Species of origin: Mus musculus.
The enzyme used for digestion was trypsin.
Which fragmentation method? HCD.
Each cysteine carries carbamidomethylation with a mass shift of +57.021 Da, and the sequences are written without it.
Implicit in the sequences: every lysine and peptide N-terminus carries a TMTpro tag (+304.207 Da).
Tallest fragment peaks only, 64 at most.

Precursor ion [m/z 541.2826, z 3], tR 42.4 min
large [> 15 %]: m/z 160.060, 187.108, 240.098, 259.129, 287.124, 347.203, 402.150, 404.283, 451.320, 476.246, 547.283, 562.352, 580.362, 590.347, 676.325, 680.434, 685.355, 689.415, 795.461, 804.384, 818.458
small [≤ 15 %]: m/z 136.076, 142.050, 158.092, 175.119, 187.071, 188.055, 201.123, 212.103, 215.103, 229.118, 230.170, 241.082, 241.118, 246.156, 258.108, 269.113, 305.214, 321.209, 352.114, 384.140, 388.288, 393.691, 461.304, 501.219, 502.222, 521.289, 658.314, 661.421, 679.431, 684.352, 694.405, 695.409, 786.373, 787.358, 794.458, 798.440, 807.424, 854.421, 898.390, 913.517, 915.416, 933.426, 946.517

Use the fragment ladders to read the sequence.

Since the precursor at m/z 541.2826 has charge 3+, its neutral mass is 1620.826 Da.

y series from the C-terminal end, starting value H2O + H+ (19.018):
y1 175.119: +156.101 = R
y2 246.156: +71.037 = A
y3 347.203: +101.047 = T
y4 476.246: +129.043 = E
y5 547.283: +71.037 = A
y6 676.325: +129.042 = E
y7 804.384: +128.059 = Q
y8 933.426: +129.042 = E
From the last y ion to the intact peptide (MH+): 688.41 = a stretch of undetermined residues

b ladder (N-terminus first), start = proton (1.007):
b1 404.283: +403.276 = V with the terminal +304.21
b2 461.304: +57.021 = G
b3 590.347: +129.043 = E
b4 689.415: +99.068 = V
b5 818.458: +129.043 = E
b6 946.517: +128.059 = Q

Calculated mass 1620.828 Da; matched peptide VGEVEQEAETAR.

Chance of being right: 99%
Fragment annotation: {"y1+": 175.119, "y2+": 246.156, "y3+": 347.203, "y4+": 476.246, "y5+": 547.283, "y6+": 676.325, "y7+": 804.384, "y8+": 933.426, "b1+": 404.283, "b2+": 461.304, "b3+": 590.347, "b4+": 689.415, "b5+": 818.458, "b6+": 946.517, "y1-NH3+": 158.092, "y6-H2O+": 658.314, "y7-H2O+": 786.373, "y7-NH3+": 787.358, "y7-H2O++": 393.691, "y8-H2O+": 915.416, "a3+": 562.352, "a4+": 661.421, "int. GE": 187.071, "int. EV-CO": 201.123, "int. EV": 229.118, "int. EQ-H2O": 240.098, "int. EQ": 258.108, "intact tag": 305.214}